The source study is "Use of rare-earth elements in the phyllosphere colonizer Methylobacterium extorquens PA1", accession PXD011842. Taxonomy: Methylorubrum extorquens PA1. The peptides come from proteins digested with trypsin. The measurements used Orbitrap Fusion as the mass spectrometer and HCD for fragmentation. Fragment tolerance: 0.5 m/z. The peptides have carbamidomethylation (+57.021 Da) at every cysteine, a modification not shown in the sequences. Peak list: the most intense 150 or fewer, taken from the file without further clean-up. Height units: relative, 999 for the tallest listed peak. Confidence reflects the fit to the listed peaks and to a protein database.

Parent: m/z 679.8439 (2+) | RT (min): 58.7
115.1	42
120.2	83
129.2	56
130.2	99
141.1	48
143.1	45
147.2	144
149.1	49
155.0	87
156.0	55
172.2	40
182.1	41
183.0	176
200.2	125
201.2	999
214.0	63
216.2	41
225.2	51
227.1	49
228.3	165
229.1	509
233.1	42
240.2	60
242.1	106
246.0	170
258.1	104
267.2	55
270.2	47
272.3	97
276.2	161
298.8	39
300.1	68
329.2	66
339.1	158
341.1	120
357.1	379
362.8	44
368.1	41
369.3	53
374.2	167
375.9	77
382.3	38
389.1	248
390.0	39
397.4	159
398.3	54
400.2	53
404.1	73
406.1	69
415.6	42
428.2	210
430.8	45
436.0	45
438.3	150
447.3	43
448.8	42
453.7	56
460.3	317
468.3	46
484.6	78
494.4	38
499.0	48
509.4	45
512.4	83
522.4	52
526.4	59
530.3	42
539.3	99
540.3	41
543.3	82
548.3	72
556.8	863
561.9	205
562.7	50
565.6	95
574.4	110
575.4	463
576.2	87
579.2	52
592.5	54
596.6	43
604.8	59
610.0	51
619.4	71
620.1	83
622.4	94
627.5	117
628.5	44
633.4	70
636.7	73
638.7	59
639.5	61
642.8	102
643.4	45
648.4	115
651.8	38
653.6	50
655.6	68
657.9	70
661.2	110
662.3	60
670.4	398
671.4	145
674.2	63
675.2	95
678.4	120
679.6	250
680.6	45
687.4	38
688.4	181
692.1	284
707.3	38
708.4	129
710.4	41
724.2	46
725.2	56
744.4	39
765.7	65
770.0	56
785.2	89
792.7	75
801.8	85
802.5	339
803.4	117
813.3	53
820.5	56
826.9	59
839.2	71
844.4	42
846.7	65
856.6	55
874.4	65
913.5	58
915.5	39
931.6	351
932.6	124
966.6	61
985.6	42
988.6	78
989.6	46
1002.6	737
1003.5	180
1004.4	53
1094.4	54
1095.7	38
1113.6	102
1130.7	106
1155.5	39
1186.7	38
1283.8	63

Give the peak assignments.
129.2 y1-H2O, 130.2 y1-NH3, 147.2 y1, 201.2 a2, 229.1 b2, 276.2 y2, 329.2 a3, 339.1 b3-H2O, 357.1 b3, 389.1 y3, 390.0 y3 13C, 400.2 a4, 428.2 b4, 460.3 y4, 539.3 b5-H2O, 575.4 y5, 576.2 y5 13C, 622.4 y11++, 688.4 y6, 802.5 y7, 803.4 y7 13C, 913.5 y8-H2O, 931.6 y8, 932.6 y8 13C, 1002.6 y9, 1003.5 y9 13C, 1113.6 y10-NH3, 1130.7 y10

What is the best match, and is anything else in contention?
DLQAENLDALEK
Estimated probability: 0.99

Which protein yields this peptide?
Formate--tetrahydrofolate ligase (fhs, A9VZT0), residues 344 to 355.

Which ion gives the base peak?
Identity of m/z 201.2: a2 - the first 2 residues (DL), charge 1+, minus CO.